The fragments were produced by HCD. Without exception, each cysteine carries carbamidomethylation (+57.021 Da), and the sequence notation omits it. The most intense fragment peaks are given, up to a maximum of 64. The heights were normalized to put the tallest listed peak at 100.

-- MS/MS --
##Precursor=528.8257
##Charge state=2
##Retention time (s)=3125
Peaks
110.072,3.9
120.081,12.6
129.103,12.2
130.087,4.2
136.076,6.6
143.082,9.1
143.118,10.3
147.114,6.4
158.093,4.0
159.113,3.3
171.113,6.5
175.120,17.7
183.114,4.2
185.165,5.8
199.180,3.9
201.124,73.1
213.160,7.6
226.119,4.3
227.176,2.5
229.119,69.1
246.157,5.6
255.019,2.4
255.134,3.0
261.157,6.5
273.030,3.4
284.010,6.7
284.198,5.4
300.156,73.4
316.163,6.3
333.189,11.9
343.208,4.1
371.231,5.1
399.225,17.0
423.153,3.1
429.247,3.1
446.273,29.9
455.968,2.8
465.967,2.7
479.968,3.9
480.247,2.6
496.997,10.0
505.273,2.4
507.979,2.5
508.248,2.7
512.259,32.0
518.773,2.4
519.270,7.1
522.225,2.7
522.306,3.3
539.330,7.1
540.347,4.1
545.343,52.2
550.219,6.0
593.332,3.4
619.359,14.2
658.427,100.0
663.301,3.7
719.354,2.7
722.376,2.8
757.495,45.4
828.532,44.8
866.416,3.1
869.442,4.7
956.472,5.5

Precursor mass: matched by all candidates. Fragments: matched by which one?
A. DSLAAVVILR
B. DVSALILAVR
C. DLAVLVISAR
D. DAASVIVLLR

Choose C, DLAVLVISAR. b and y ion matches: 1 for A, 1 for B, 11 for C and 1 for D.

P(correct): 99%
Fragment annotation: 658.427 is y6 | 300.156 is b3 | 201.124 is a2 | 229.119 is b2 | 545.343 is y5 | 757.495 is y7 | 828.532 is y8 | 446.273 is y4 | 175.120 is y1 | 399.225 is b4 | 333.189 is y3 | 143.118 is int AV-CO | 213.160 is int VL | 171.113 is int AV | 316.163 is y3-NH3 | 185.165 is int VL-CO | 246.157 is y2 | 284.198 is int LAV | 371.231 is a4 | 158.093 is y1-NH3 | 429.247 is y4-NH3